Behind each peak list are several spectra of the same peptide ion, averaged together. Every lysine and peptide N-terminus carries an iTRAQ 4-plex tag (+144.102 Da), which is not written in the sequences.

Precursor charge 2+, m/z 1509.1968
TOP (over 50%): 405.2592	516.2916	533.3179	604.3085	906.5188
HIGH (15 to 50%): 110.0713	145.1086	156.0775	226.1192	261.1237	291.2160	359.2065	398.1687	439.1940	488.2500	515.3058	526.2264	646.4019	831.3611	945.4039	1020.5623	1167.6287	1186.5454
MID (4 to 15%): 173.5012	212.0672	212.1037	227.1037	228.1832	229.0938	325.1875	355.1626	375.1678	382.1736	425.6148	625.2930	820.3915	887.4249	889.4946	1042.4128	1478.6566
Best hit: VDENNDNNNNNSSQFFNPYIQNK [high]
Molecular formula: C122[13C]6H189N37[15N]2O46
Calculated monoisotopic mass: 3016.3791 Da
Bonds covered: 11 of 22
Peak annotations: 291.2160: y1 | 405.2592: y2 | 533.3179: y3 | 646.4019: y4 | 906.5188: y6 | 1020.5623: y7 | 1167.6287: y8 | 359.2065: b2 | 488.2500: b3 | 831.3611: b6 | 945.4039: b7 | 515.3058: y3-H2O | 516.2916: y3-NH3 | 889.4946: y6-NH3 | 1042.4128: b8-NH3 | 212.1037: int(NP) | 229.0938: int(NN) | 261.1237: int(PY) | 375.1678: int(NPY) | 145.1086: whole tag

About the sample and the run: Sample source (organism): Plasmodium falciparum. The data were collected using HCD fragmentation.